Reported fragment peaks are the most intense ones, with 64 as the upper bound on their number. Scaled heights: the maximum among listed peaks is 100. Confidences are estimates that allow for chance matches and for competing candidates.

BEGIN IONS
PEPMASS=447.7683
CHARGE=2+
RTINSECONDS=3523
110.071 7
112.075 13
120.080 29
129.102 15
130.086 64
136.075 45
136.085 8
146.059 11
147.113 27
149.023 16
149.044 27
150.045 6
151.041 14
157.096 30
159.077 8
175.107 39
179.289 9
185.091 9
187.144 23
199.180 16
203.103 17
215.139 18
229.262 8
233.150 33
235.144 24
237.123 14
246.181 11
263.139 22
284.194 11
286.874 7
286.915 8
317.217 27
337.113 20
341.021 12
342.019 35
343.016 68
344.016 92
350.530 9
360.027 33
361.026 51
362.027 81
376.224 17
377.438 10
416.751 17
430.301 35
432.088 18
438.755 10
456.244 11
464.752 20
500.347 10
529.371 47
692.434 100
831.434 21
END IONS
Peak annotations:
y1-H2O: 129.102
y1-NH3: 130.086
imm(Y): 136.075
y1: 147.113
a2: 175.107
b2-H2O: 185.091
b2: 203.103
y2: 246.181
VLA internal: 284.194
y3: 317.217
YVL internal: 376.224
y4: 430.301
y5: 529.371
y6: 692.434
Proposed sequence: TTYVLAVK [confident]
Modified residues: none; Share of listed intensity explained: 35%; Backbone bonds with an ion: 6 of 7; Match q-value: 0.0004; Order taken from the database: none

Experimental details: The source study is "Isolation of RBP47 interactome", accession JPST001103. The sample was sourced from Arabidopsis thaliana. Sample conditions: material: leaf; extract: anti-GFP immunoprecipitate, on-bead tryptic digest. Digestion enzyme: trypsin. Analysis was carried out on LTQ Orbitrap.